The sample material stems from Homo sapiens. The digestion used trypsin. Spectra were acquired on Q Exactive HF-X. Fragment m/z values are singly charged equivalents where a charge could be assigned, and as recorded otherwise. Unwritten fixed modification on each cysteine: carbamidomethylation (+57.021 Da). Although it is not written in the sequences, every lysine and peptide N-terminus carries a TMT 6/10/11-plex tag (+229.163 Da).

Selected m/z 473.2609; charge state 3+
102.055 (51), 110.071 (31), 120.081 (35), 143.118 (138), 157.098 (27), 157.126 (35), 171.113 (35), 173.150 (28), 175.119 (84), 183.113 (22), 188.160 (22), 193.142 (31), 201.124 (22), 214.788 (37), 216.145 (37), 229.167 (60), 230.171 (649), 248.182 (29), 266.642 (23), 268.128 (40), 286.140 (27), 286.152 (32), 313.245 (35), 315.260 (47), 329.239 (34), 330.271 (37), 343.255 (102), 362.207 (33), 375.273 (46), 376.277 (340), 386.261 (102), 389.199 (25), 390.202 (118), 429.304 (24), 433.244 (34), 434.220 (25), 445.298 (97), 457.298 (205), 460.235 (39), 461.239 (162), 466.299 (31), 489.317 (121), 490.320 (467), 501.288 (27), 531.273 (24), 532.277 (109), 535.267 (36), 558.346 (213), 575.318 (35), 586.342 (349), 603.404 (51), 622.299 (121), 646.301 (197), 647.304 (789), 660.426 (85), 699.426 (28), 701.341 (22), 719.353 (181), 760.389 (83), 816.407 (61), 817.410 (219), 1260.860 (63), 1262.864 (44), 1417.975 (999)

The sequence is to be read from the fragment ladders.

With a charge of 3+, the precursor at m/z 473.2609 amounts to 1416.761 Da as a neutral molecule.

Take water plus a proton (19.018) as the start and read the y series from the C-terminus:
y1 175.119: +156.101 = R
y3 434.220: +259.101 = a gap that could be C(+57.02) + V, or M + Q
y4 535.267: +101.047 = T
y5 622.299: +87.032 = S
y6 719.353: +97.054 = P
MH+ exceeds the last y ion by 698.42, corresponding to a stretch of undetermined residues

b series, N-terminal end first, starting from the mass of a proton (1.007):
b1 343.255: +342.248 = L/I with the terminal +229.16
b2 457.298: +114.043 = N
b3 586.342: +129.044 = E
b4 699.426: +113.084 = L/I

These singly charged ions give only part of the sequence: LNELPST[gap 259.101]R. I and L are not distinguished.

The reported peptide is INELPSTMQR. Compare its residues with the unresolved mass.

259.101 Da is MQ, whose residues add up to 259.099.
The peptide's calculated mass is 1416.760 Da.

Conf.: 0.99
Assignments:
  102.055 immonium E
  175.119 y1
  230.171 cleaved tag
  286.152 y2-17
  315.260 a1
  343.255 b1
  429.304 a2
  434.220 y3
  457.298 b2
  535.267 y4
  558.346 a3
  586.342 b3
  622.299 y5
  699.426 b4
  701.341 y6-18
  719.353 y6